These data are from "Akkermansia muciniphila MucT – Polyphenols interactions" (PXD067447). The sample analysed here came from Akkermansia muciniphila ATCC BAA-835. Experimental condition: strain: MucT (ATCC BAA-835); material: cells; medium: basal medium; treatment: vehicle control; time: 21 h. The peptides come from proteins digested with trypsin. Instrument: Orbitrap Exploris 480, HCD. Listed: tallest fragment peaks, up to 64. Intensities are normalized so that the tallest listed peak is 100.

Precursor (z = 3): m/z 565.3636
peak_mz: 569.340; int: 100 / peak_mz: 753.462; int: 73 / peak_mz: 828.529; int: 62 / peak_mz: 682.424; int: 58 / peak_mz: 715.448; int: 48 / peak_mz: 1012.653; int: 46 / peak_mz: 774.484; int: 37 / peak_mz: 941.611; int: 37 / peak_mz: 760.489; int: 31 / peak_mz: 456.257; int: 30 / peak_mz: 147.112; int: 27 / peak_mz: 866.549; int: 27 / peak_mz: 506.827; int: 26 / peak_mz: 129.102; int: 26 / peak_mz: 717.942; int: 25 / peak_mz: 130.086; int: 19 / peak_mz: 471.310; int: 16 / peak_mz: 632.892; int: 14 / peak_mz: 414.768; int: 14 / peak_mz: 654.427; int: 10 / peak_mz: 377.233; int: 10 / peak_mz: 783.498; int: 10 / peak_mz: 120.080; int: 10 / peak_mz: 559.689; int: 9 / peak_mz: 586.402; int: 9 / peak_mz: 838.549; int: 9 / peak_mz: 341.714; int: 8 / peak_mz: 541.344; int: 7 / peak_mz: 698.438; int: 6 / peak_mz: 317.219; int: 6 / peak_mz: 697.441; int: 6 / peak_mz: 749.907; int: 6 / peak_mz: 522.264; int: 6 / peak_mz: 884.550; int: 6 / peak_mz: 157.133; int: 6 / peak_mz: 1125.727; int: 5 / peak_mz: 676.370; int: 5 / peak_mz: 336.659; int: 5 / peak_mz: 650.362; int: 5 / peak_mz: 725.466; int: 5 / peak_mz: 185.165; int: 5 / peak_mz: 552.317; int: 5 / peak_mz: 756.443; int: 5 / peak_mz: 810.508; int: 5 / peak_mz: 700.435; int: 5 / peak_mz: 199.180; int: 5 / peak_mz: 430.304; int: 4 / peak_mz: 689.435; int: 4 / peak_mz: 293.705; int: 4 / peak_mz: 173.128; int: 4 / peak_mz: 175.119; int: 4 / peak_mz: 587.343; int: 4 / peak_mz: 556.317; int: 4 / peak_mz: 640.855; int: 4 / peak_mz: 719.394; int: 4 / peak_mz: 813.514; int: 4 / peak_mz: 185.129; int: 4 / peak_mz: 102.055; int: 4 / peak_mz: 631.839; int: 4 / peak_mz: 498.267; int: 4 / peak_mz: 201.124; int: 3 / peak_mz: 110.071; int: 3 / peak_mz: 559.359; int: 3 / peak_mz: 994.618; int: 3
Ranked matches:
1) RGIELIALLERIGLK (0.99)
Elemental formula: C77H140N22O20
Bonds covered: 11 of 14
Protein match: DNA topoisomerase (Amuc_0898, B2UQJ6)
Taxon: Akkermansia muciniphila
Neutral mass: 1693.069 Da
Stretches of unproven order: R1-E4
Labelled peaks: 102.055 E immonium, 129.102 y1-H2O, 130.086 y1-NH3, 147.112 y1, 157.133 int. IA-CO, 185.129 int. IA, 293.705 y5^2, 317.219 y3, 341.714 b6^2, 377.233 b7^2, 414.768 y7^2, 430.304 y4, 456.257 b4, 471.310 y8^2, 506.827 y9^2, 541.344 a5, 552.317 b5-NH3, 559.359 prec-H2O^3, 559.689 prec-NH3^3, 569.340 b5, 586.402 y5, 632.892 b11^2, 654.427 a6, 682.424 b6, 689.435 b12^2, 697.441 y6-H2O, 715.448 y6, 717.942 b13^2, 725.466 a7, 753.462 b7, 760.489 y14-H2O^2, 774.484 b14^2, 810.508 y7-H2O, 828.529 y7, 838.549 a8, 866.549 b8, 941.611 y8, 1012.653 y9, 1125.727 y10